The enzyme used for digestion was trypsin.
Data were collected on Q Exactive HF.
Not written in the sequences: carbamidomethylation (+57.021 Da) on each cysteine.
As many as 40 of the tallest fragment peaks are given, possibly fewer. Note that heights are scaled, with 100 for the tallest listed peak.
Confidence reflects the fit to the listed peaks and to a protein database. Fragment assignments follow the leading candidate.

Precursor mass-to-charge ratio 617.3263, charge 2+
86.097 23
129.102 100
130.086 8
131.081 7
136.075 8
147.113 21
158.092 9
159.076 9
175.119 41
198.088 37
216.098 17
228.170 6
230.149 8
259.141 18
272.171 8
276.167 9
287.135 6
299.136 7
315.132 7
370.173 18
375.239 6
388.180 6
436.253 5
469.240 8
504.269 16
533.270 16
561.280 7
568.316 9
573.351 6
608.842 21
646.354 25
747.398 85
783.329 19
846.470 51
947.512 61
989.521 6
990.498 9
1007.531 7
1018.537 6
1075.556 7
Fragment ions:
86.097: imm(L/I)
131.081: a2
158.092: y1-NH3
159.076: b2
175.119: y1
198.088: b3-H2O
216.098: b3
259.141: y2-NH3
276.167: y2
287.135: b4
388.180: y3-NH3
469.240: b6-H2O
533.270: y4
646.354: y5
747.398: y6
947.512: y8
1018.537: y9
1075.556: y10
Call: ASGASITIQETR
Match confidence: 99%
Not ruled out: n/a
PTMs: none; Elemental formula: C50H88N16O20; Calculated mass: 1232.6361 Da; Explained intensity: 52%; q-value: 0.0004; Residues the ladder does not order: A1-S2, S5-I6, Q9-E10